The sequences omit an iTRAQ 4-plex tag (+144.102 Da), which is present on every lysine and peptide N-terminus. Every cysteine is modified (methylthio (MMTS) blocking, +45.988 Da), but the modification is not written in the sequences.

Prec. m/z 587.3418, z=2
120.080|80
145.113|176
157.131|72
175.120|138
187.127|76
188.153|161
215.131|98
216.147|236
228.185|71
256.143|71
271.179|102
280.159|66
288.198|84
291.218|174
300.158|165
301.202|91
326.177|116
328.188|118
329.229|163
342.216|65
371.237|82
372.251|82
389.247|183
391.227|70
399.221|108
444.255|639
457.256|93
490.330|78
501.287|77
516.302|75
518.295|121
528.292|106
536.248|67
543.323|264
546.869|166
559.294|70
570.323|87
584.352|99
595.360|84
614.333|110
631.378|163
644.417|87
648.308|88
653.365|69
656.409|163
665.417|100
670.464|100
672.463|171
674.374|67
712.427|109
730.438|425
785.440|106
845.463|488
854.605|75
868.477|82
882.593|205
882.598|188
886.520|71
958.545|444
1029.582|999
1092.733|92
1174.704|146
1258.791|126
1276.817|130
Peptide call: ALDVLETLR (99%)
Modifications: only the fixed ones | Calculated mass: 1172.6887 Da | Matched intensity: 43% | Bond coverage: 8 of 8 | Protein match: N5-carboxyaminoimidazole ribonucleotide synthase (purK, A0A2W1K8H8) | Position in protein: 362-370 | Taxon: Acidithiobacillus ferrooxidans | Precursor neutral mass: 1172.669 Da
Fragment matches: y1 (175.120), a1 (188.153), b1 (216.147), y2-17 (271.179), y2 (288.198), b2 (329.229), y3-18 (371.237), y3 (389.247), b3 (444.255), y4 (518.295), b4 (543.323), y5 (631.378), b5 (656.409), y6-18 (712.427), y6 (730.438), b6 (785.440), y7 (845.463), b7-18 (868.477), y8 (958.545)

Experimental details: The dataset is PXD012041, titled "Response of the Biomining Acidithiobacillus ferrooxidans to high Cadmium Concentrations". The sample was obtained from Acidithiobacillus ferrooxidans ATCC 53993. Recorded for this sample: strain: ATCC 53993; material: cells; itraq mix: control (114), adapted to 100 mM CdSO4 (115), 60 min shock in 75 mM CdSO4 (116). Digest: trypsin. Instrument = TripleTOF 5600.